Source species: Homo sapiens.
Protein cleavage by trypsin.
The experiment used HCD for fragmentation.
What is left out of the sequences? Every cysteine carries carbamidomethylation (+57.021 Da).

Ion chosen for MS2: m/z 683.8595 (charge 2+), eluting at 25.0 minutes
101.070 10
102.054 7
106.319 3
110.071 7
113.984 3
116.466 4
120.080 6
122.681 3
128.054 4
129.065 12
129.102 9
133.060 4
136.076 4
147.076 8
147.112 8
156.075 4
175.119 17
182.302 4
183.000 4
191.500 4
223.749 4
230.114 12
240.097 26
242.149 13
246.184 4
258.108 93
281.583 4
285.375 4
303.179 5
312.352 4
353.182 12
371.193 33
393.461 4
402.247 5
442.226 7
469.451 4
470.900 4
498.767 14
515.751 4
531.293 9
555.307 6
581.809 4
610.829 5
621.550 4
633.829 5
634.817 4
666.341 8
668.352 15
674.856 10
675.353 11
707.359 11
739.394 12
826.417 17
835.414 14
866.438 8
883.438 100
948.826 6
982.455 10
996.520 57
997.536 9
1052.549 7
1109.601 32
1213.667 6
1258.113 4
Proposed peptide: [Acetyl]-SQLLGSAHEVQR
Estimated confidence: 99%
Monoisotopic mass: 1365.7001 Da | Matched intensity: 71% | Backbone bonds with an ion: 10 of 11 | From protein: Spectrin alpha chain, non-erythrocytic 1 (SPTAN1, Q13813) | Location: 1226-1237 | Protein's organism: Homo sapiens | Observed mass: 1365.704 Da
Labelled peaks:
imm. Q	101.070
a1	102.054
imm. H	110.071
y1	175.119
a2	230.114
b2-H2O	240.097
int QL	242.149
b2	258.108
y2	303.179
b3-H2O	353.182
b3	371.193
y3	402.247
y8²⁺	442.226
y9²⁺	498.767
y4	531.293
y10²⁺	555.307
y11-NH3²⁺	610.829
y5	668.352
precursor-H2O²⁺	674.856
precursor-NH3²⁺	675.353
y6	739.394
y7	826.417
y8	883.438
y9	996.520
y10	1109.601